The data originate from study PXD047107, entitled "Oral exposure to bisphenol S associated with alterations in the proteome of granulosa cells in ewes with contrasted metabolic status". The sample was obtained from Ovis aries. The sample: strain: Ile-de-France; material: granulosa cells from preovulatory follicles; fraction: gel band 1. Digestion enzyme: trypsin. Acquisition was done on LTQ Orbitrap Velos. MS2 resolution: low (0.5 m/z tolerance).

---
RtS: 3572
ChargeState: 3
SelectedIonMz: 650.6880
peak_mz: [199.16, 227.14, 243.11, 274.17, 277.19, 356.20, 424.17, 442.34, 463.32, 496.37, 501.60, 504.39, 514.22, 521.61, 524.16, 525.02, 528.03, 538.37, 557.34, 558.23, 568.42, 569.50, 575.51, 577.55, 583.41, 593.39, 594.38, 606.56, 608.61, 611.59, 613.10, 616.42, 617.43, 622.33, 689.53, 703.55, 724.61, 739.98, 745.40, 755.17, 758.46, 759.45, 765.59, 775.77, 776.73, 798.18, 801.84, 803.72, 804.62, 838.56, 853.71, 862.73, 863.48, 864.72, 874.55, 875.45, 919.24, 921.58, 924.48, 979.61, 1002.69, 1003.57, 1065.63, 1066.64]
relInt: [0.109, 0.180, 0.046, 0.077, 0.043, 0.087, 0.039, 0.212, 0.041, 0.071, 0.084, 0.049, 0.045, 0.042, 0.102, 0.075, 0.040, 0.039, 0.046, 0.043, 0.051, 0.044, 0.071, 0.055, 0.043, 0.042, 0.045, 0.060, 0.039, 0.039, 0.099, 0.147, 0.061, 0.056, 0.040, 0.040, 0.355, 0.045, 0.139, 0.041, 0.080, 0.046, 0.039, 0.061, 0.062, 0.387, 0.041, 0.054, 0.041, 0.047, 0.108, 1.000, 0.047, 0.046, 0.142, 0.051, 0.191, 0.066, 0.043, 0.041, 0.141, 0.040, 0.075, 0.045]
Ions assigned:
274.17 y2 +VR
442.34 y4 +PA
616.42 y5 +C(+71.04)
745.40 y6 +E
874.55 y7 +E
1002.69 y8 +K
501.60 y8++
724.61 y12++
798.18 y13++ +F
862.73 y14++ +E
919.24 y15++ +L
613.10 y15+++
227.14 b2 +IL
356.20 b3 +E
755.17 b12++
853.71 y14-H2O++
199.16 a2
617.43 y5 isotope
875.45 y7 isotope
1003.57 y8 isotope
Sequence: ILEFFGLKKEEC(+71.04)PAVR 0.75; or something unlisted 0.25
Precursor neutral mass: 1949.042 Da